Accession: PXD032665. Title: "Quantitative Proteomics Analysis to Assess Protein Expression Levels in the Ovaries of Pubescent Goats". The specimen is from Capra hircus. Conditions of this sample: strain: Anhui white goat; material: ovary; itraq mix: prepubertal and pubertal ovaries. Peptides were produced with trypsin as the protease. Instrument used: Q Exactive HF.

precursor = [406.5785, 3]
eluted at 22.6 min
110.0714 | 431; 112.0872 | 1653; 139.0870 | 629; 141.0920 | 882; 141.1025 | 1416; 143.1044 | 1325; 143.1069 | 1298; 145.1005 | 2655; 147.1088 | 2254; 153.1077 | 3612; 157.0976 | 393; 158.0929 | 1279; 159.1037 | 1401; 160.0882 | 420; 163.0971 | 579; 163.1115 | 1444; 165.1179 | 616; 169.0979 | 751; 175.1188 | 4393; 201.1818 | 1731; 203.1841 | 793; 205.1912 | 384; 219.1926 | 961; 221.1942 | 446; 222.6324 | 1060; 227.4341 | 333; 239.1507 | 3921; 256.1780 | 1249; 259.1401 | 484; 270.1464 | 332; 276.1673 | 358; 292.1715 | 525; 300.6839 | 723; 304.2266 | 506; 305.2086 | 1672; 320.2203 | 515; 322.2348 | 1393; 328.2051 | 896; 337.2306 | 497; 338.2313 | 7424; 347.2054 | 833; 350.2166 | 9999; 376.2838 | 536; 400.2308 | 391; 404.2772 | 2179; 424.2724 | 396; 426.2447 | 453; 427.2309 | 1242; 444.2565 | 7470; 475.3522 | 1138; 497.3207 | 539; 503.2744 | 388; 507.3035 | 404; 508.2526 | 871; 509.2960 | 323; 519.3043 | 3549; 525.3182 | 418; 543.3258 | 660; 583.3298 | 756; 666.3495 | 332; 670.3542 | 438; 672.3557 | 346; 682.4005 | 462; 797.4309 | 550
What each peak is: 175.12 = y1 +R; 276.17 = y2 +T; 347.21 = y3 +A; 444.26 = y4 +P; 222.63 = y4^2+; 300.68 = y5^2+ +R; 350.22 = y6^2+ +V; 404.28 = b1 +(itraq8)-V; 519.30 = b2 +D; 158.09 = y1-NH3; 259.14 = y2-NH3; 426.24 = y4-H2O; 427.23 = y4-NH3; 583.33 = y5-NH3; 292.17 = y5-NH3^2+; 682.40 = y6-NH3; 797.43 = y7-NH3; 376.28 = a1; 141.10 = PA-CO internal; 169.10 = PA internal; 256.18 = VR internal; 270.15 = PAT internal; 112.09 = imm R-NH3
What it could be:
- (itraq8)-VDVRPATR: 0.99
PTMs: an iTRAQ 8-plex tag on the N-terminus
Molecular formula: C45[13C]7H92N17[15N]O15
Calculated monoisotopic mass: 1216.7195 Da
Mass error: -4.8 ppm
Matched intensity: 48%
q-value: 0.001
Neutral mass: 1216.714 Da
Order taken from the database: none